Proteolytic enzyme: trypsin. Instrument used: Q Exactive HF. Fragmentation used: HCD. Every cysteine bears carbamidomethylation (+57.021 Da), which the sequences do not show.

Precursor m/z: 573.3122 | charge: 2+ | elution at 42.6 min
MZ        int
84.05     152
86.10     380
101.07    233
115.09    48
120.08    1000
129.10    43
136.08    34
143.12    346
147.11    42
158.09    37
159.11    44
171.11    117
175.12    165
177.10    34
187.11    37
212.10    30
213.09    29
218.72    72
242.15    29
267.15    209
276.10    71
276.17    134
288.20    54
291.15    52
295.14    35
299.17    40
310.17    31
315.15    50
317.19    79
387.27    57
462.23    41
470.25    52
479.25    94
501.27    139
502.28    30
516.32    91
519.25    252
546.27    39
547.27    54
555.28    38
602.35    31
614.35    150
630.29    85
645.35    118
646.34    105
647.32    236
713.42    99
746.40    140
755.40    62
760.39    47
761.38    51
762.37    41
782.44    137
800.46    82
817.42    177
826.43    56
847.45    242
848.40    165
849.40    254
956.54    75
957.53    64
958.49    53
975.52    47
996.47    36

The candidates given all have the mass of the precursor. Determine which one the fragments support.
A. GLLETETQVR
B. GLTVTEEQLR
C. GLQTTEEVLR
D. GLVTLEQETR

Candidate C. Per candidate, the matched b and y ions number 3 for A, 4 for B, 11 for C and 4 for D.

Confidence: almost certain, 99%
Interpreted peaks:
84.05: immonium E-18
86.10: immonium L/I
101.07: immonium Q
143.12: a2
158.09: y1-17
171.11: b2
175.12: y1
288.20: y2
299.17: b3
387.27: y3
479.25: y8-18(2+)
501.27: b5
516.32: y4
645.35: y5
746.40: y6
847.45: y7
958.49: y8-17
975.52: y8